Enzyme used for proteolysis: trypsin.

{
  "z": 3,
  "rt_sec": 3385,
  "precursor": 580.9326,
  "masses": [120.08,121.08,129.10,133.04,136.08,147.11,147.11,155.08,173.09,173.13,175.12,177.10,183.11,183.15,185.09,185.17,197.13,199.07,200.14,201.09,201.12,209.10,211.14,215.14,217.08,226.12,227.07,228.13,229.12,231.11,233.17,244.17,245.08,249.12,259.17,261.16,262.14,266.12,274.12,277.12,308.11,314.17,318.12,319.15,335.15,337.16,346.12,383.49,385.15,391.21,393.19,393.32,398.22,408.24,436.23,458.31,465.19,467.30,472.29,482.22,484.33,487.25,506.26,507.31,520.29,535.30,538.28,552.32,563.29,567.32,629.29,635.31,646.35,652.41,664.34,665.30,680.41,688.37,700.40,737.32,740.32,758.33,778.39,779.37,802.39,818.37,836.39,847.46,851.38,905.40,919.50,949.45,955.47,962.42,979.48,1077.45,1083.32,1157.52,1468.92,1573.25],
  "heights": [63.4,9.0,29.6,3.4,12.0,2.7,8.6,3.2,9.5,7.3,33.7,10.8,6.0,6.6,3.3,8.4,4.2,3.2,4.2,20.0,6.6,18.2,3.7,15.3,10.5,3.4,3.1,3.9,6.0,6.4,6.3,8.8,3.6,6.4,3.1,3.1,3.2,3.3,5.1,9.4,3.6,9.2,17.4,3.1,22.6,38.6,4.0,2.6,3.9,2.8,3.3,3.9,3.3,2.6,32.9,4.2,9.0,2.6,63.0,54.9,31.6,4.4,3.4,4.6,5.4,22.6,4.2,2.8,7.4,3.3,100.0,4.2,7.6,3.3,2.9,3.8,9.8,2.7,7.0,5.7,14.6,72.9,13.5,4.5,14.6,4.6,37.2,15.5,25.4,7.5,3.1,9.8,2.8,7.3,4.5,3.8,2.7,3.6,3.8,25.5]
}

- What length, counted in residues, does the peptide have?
  Residue count: 14.

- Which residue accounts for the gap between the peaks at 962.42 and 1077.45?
  The separation is 115.03, consistent with aspartate (D) at residue mass 115.03.

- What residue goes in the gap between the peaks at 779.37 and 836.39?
  Observed 57.02, residue mass 57.02, matched to glycine (G).

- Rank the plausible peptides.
  1. AHQVVEDGFEFFC(cam)R (very high, 99%)

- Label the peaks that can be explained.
  133.04 imm C(cam); 175.12 y1; 200.14 internal QV-CO; 201.12 internal VE-CO; 209.10 b2; 217.08 internal ED-CO; 227.07 internal ED-H2O; 228.13 internal QV; 229.12 internal VE; 245.08 internal ED; 249.12 internal FE-CO; 266.12 internal HQ; 277.12 internal FE; 308.11 internal FC(cam); 318.12 y2-NH3; 319.15 b3-H2O; 335.15 y2; 337.16 b3; 408.24 a4; 436.23 b4; 465.19 y3-NH3; 482.22 y3; 507.31 a5; 535.30 b5; 629.29 y4; 664.34 b6; 740.32 y5-H2O; 758.33 y5; 779.37 b7; 818.37 b8-H2O; 836.39 b8; 905.40 y6; 962.42 y7; 1077.45 y8